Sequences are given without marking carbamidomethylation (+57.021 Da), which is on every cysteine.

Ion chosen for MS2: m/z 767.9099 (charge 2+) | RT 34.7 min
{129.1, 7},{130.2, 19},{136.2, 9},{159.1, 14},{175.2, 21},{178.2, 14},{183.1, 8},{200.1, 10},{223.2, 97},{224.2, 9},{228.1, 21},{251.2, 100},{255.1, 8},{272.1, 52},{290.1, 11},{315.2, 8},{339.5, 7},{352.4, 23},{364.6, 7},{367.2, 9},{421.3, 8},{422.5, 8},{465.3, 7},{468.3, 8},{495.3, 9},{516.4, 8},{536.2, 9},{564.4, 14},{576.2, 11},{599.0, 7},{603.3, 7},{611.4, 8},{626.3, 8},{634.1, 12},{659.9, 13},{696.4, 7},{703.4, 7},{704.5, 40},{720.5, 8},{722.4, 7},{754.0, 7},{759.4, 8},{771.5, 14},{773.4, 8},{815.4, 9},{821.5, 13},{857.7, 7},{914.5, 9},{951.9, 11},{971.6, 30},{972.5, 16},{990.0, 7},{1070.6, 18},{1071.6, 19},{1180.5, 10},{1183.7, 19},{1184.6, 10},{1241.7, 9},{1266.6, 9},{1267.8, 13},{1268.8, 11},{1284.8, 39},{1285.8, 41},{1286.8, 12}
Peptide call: HLTLVGVHNYEPR (confidence 99%)
Chemical formula: C69H107N21O19
Monoisotopic mass: 1533.8052 Da
Explained intensity: 48%
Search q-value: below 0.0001
Precursor neutral mass: 1533.805 Da
Order taken from the database: H1-L2, V5-G6, N9-E11
Fragment matches:
175.2: y1 +R
272.1: y2 +P
815.4: y6
914.5: y7 +V
1070.6: y9 +VG
1183.7: y10 +L
1284.8: y11 +T
251.2: b2 +HL
352.4: b3 +T
465.3: b4 +L
720.5: b7 +VGV
857.7: b8 +H
255.1: y2-17
603.3: b6-18
223.2: a2
564.4: y4 or b5
971.6: y8 or b9
136.2: Imm-Y
1184.6: y10 13C

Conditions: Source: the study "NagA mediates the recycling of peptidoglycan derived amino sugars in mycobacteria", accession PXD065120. This sample is of Mycolicibacterium smegmatis origin. Sample conditions: material: whole cells; medium: Middlebrook 7H9; time: mid-exponential phase (OD600 0.8); genotype: wild type. Protein cleavage by trypsin. These spectra were measured on Orbitrap Fusion. Fragment tolerance: 0.5 m/z.